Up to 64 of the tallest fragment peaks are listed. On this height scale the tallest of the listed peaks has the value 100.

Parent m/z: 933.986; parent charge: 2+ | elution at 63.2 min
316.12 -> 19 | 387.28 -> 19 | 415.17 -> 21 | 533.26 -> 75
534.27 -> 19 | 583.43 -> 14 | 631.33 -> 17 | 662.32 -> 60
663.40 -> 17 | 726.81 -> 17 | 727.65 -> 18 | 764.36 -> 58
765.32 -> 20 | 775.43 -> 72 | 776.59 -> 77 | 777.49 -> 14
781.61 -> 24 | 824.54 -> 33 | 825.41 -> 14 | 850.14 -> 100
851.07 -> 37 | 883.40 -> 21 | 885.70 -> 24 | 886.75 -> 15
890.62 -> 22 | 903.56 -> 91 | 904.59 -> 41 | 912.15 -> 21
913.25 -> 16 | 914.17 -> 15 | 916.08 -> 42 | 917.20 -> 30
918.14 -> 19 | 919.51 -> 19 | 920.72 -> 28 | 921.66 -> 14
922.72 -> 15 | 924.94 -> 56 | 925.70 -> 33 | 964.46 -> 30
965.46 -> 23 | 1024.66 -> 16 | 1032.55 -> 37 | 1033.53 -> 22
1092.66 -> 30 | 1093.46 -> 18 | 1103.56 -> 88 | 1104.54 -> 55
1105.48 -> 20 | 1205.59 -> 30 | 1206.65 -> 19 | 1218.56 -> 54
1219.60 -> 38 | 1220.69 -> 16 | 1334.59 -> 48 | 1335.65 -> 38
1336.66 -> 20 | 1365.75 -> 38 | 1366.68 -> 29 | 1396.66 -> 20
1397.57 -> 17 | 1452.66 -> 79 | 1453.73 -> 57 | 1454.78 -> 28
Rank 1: PAFVSFDAEKLEGSLTR
Chance of being right: 99%
Not ruled out: none
PTMs: none; Elemental formula: C84H131N21O27; Calculated mass: 1865.9523 Da; Explained intensity: 71%; Bonds covered: 12 of 16; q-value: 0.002; Stretches of unproven order: G13-R17
Identified fragments: 533.26 y_5 | 662.32 y_6 | 775.43 y_7 | 903.56 y_8 | 1032.55 y_9 | 1103.56 y_10 | 1218.56 y_11 | 1365.75 y_12 | 1452.66 y_13 | 726.81 y_13^2 | 776.59 y_14^2 | 850.14 y_15^2 | 885.70 y_16^2 | 316.12 b_3 | 415.17 b_4 | 764.36 b_7 | 964.46 b_9 | 1092.66 b_10 | 1205.59 b_11 | 1334.59 b_12 | 631.33 b_6-H2O | 387.28 a_4 | 924.94 p-H2O^2 | 534.27 y_5 M+1 | 663.40 y_6 M+1 | 765.32 b_7 M+1 | 904.59 y_8 M+1 | 965.46 b_9 M+1 | 1033.53 y_9 M+1 | 1104.54 y_10 M+1 | 1206.65 b_11 M+1 | 1219.60 y_11 M+1 | 1335.65 b_12 M+1 | 1366.68 y_12 M+1 | 1453.73 y_13 M+1

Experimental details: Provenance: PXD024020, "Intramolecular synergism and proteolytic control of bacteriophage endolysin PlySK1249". Species in the dataset: Streptococcus agalactiae FSL S3-026 and Streptococcus dysgalactiae subsp. equisimilis SK1249. The study examines how the multidomain architecture of the Streptococcus dysgalactiae phage endolysin PlySK1249 (amidase, LysM binding and CHAP endopeptidase domains) contributes to lysis and how host cell wall proteases cleave it. LC-MS/MS was used for three purposes: peptidoglycan digests from the full enzyme and truncated constructs, gel bands of proteolysed endolysin, and size-exclusion fractions of a cell wall protein extract, to identify the proteases. Protein digestion was performed with trypsin. Low-resolution MS/MS; allow 0.5 m/z on fragment masses.